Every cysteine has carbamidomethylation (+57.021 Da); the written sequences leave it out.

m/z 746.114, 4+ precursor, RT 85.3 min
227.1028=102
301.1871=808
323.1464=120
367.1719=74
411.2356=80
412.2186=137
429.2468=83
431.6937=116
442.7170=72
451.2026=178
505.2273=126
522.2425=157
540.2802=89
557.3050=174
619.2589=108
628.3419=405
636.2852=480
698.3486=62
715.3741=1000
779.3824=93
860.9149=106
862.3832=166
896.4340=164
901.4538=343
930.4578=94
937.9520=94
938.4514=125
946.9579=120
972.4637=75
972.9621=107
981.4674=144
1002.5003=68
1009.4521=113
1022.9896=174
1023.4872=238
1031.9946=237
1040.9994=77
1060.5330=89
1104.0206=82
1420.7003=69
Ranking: {"ANHQANPEFLNLAHYATSTWSAQQPGK": 0.99}
PTMs: none | Chemical formula: C132H193N39O41 | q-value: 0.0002 | Residues whose order the peaks leave open: A1-H3, N11-A13, P25-K27
What each peak is:
227.1028,internal PE
301.1871,y3
323.1464,b3
367.1719,b7 2+
411.2356,y4-H2O
412.2186,y4-NH3
429.2468,y4
431.6937,b8 2+
442.7170,y8-NH3 2+
451.2026,b4
505.2273,b9 2+
522.2425,b5
540.2802,y5-NH3
557.3050,y5
619.2589,b6-NH3
628.3419,y6
636.2852,b6
698.3486,y7-NH3
715.3741,y7
779.3824,b14 2+
860.9149,b15 2+
862.3832,b8
896.4340,b16 2+
901.4538,y8
930.4578,y17 2+
937.9520,b17-H2O 2+
938.4514,b17-NH3 2+
946.9579,b17 2+
981.4674,b18-H2O 2+
1002.5003,y9
1009.4521,b9
1031.9946,b19-H2O 2+
1040.9994,b19 2+
1060.5330,y19 2+
1420.7003,b13

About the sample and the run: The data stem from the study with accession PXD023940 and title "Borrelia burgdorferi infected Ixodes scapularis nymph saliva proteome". Sample conditions: organism: Ixodes scapularis; material: saliva. Digestion enzyme: trypsin. The instrument used was Q Exactive.